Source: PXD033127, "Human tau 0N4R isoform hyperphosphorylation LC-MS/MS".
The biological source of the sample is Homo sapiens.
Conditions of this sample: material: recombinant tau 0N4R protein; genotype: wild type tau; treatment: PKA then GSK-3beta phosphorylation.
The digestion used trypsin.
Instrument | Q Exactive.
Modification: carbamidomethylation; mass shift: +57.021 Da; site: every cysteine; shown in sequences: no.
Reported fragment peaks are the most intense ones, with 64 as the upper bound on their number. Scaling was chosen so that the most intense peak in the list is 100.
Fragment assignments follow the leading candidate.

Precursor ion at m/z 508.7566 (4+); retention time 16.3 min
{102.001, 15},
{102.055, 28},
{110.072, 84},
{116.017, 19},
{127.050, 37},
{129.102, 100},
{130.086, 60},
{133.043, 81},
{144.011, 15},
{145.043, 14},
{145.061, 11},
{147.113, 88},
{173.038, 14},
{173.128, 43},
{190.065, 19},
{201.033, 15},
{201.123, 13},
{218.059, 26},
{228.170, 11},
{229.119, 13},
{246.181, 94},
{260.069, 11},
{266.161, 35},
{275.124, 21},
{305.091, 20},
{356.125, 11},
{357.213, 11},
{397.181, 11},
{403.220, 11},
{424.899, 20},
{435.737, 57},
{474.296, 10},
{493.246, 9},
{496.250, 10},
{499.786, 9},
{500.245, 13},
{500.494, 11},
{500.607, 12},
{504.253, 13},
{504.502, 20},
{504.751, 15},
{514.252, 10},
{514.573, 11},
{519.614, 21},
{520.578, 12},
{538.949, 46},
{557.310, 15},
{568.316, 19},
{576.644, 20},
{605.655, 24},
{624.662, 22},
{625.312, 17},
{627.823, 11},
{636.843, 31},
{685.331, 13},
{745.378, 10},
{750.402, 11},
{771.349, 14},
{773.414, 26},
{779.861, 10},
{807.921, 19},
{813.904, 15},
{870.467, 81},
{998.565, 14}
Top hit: unknown
Precursor neutral mass: 2030.997 Da